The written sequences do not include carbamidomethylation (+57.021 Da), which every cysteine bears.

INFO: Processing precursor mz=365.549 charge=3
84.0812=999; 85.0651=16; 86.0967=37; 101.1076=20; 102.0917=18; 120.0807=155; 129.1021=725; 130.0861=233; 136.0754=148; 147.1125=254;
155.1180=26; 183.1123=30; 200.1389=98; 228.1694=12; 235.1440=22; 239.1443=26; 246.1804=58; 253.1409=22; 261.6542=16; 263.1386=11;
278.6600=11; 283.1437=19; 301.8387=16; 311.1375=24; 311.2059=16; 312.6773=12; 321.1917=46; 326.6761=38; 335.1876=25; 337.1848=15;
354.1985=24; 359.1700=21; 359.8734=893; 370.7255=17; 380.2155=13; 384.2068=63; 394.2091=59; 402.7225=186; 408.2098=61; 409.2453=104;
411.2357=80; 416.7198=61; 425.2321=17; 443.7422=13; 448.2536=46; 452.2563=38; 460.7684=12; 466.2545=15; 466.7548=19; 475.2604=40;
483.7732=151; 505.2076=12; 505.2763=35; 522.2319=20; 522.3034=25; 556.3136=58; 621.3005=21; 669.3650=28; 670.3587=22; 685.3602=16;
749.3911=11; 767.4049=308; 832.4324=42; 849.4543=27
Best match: KAKPNFYVK (prob. 99%)
Modified residues: none; Formula: C53H83N13O12; Monoisotopic mass: 1093.6284 Da; Bond coverage: 8 of 8; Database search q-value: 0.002; Precursor neutral mass: 1093.625 Da
Fragment annotation:
imm(K-17): 84.0812
a1: 101.1076
imm(F): 120.0807
y1-18: 129.1021
y1-17: 130.0861
imm(Y): 136.0754
y1: 147.1125
b2-17: 183.1123
b2: 200.1389
y2-18: 228.1694
int YV-28: 235.1440
y2: 246.1804
b5-17^2+: 261.6542
int YV: 263.1386
y4^2+: 278.6600
int FY-28: 283.1437
int FY: 311.1375
b3-17: 311.2059
b6-17^2+: 335.1876
int PNF: 359.1700
precursor-17^3+: 359.8734
y6^2+: 384.2068
y3: 409.2453
int AKPN: 411.2357
b7-17^2+: 416.7198
b7^2+: 425.2321
y7^2+: 448.2536
b8-17^2+: 466.2545
y8-17^2+: 475.2604
y8^2+: 483.7732
int PNFY: 522.2319
b5-17: 522.3034
y4: 556.3136
int PNFYV: 621.3005
b6-17: 669.3650
y5: 670.3587
y6: 767.4049
b7-17: 832.4324
b7: 849.4543

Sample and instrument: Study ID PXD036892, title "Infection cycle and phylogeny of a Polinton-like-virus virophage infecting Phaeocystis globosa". Protein cleavage by trypsin. The data were collected using HCD fragmentation.